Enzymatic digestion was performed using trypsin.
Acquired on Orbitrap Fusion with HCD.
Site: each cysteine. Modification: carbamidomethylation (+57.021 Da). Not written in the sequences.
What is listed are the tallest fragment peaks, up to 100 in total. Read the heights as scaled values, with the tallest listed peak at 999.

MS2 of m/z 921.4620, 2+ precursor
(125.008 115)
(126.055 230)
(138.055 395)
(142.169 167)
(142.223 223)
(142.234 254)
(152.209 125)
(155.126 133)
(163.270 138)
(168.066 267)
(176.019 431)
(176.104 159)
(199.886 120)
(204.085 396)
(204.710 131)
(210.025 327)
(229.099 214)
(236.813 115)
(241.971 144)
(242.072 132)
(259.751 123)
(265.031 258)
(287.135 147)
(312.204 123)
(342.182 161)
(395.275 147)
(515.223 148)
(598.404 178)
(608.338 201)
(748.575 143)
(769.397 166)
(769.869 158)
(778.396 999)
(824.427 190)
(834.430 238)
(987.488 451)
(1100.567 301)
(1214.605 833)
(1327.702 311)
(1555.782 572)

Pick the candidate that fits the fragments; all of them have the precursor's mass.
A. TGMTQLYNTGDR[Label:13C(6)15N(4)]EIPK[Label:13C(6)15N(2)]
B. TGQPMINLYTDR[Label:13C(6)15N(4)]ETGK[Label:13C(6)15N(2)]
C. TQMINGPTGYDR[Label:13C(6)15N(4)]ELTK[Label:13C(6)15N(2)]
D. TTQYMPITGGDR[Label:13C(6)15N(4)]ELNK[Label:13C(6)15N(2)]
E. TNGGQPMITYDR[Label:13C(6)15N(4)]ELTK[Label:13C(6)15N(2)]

B, i.e. TGQPMINLYTDR[Label:13C(6)15N(4)]ETGK[Label:13C(6)15N(2)]. b and y ions matched: 1 for A, 11 for B, 2 for C, 1 for D and 1 for E.

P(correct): 0.99
Identified fragments: 155.126 (y1); 229.099 (int. PM); 287.135 (b3); 342.182 (int. PMI); 515.223 (b5); 608.338 (y5); 769.397 (y13-H2O^2); 778.396 (y13^2); 824.427 (y7); 987.488 (y8); 1100.567 (y9); 1214.605 (y10); 1327.702 (y11); 1555.782 (y13)